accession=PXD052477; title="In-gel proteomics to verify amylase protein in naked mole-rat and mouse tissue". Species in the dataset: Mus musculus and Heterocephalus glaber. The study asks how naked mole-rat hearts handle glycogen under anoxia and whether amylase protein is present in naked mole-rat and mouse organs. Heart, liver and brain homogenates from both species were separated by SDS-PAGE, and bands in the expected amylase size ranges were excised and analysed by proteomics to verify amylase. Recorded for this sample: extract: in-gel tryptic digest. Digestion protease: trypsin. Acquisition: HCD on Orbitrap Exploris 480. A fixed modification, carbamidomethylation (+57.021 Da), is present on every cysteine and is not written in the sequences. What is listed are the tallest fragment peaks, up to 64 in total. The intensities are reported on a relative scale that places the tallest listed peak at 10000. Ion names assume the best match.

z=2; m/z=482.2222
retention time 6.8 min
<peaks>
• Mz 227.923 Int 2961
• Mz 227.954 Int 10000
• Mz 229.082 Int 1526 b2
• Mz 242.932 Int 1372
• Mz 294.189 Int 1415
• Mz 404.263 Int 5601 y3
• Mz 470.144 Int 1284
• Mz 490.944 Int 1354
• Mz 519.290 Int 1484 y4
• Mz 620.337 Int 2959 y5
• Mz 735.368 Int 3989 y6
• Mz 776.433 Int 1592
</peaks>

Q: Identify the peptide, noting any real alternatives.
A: [Acetyl]-GEDTDTRK, probability 0.99

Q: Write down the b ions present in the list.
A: b2.

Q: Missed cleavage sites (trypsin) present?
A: Yes, 1; the enzyme did not cut after R7.

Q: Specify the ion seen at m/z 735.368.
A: Identity of m/z 735.368: y6 - the last 6 residues (DTDTRK), charge 1+.